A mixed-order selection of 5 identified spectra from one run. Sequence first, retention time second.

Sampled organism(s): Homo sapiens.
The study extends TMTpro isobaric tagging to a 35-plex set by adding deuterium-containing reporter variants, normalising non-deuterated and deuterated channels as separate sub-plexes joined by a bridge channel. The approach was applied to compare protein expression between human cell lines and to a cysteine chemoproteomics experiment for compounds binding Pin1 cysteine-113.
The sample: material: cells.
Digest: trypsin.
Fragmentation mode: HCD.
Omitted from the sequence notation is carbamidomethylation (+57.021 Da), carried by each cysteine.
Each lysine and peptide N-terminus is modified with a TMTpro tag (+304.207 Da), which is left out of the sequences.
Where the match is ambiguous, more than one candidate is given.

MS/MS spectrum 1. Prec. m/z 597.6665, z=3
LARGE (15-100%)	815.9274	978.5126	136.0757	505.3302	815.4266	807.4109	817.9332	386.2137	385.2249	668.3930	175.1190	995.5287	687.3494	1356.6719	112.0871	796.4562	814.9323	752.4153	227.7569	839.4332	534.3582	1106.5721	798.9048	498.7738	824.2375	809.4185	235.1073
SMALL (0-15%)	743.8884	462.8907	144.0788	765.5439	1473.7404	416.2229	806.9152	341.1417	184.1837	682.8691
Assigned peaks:
175.1190: y1
386.2137: y3
385.2249: y6^2
995.5287: y8
687.3494: y11^2
505.3302: b2
668.3930: b3
796.4562: b4
752.4153: y6-NH3
978.5126: y8-NH3
1106.5721: y9-NH3
1356.6719: y11-NH3
112.0871: imm(R-NH3)
136.0757: imm(Y)
Peptide call: ISYQPENIRPNR
Conf.: 0.99
Retention time: 33.2 min

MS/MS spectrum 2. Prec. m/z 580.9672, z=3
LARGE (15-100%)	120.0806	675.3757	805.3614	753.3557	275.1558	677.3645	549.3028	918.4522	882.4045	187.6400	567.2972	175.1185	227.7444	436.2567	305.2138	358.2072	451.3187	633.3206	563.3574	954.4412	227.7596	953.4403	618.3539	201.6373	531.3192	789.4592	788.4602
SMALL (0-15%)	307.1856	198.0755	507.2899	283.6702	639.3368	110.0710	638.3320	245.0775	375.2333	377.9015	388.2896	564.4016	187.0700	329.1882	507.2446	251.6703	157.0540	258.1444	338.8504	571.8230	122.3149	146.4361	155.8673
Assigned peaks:
175.1185: y1
531.3192: y5
618.3539: y6
675.3757: y7
788.4602: y8
436.2567: b1
567.2972: b2
638.3320: b3
753.3557: b4
882.4045: b5
953.4403: b6
329.1882: y7-H2O^2
258.1444: int(LGS)
305.2138: whole tag
954.4412: b6 13C
Peptide call: MMADEALGSGLVSR
Conf.: 0.98
Retention time: 64.5 min

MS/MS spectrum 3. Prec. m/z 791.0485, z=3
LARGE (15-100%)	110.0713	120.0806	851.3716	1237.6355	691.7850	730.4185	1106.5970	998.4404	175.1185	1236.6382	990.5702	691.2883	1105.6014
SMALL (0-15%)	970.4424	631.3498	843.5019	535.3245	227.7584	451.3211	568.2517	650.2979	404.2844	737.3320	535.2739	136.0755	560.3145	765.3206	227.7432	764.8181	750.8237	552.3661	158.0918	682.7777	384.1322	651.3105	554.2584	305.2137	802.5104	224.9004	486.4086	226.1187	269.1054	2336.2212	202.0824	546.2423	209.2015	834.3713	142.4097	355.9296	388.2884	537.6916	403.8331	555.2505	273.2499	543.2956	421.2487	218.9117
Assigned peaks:
175.1185: y1
560.3145: y5
631.3498: y6
730.4185: y7
843.5019: y8
990.5702: y9
1105.6014: y10
1236.6382: y11
535.2739: b2
650.2979: b3
737.3320: b4
851.3716: b5
998.4404: b6
568.2517: b7^2
691.2883: b9^2
764.8181: b10^2
158.0918: y1-NH3
543.2956: y5-NH3
682.7777: b9-NH3^2
970.4424: a6
202.0824: int(SN)
269.1054: int(HM)
384.1322: int(HMD)
110.0713: imm(H)
120.0806: imm(F)
305.2137: whole tag
691.7850: b9^2 13C
765.3206: b10^2 13C
1237.6355: y11 13C
Peptide call: DDDSNFHMDFIVAASNLR
Conf.: 0.99
Retention time: 82.3 min

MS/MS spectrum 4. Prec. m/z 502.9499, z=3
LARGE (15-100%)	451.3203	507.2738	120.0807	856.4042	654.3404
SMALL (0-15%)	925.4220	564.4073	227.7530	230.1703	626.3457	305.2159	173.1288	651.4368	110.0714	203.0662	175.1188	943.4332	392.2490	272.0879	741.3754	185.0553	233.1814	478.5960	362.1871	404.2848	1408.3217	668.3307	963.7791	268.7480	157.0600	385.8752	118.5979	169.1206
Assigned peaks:
451.3203: y1
564.4073: y2
651.4368: y3
392.2490: b1
507.2738: b2
654.3404: b3
741.3754: b4
856.4042: b5
943.4332: b6
925.4220: b6-H2O
626.3457: a3
185.0553: int(SD-H2O)
203.0662: int(SD)
120.0807: imm(F)
305.2159: whole tag
Peptide call: SDFSDSIK
Conf.: 0.99
Retention time: 42.6 min

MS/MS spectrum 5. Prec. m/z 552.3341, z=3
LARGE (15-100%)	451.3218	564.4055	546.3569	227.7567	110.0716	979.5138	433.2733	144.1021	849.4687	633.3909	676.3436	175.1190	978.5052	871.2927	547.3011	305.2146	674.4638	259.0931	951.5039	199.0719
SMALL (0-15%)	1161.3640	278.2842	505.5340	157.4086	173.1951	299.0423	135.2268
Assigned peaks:
451.3218: y1
564.4055: y2
433.2733: b2
546.3569: b3
633.3909: b4
849.4687: b6
978.5052: b7
259.0931: int(EE)
305.2146: whole tag
Peptide call: GAISSEEIIK
Conf.: 0.99
Retention time: 53.4 min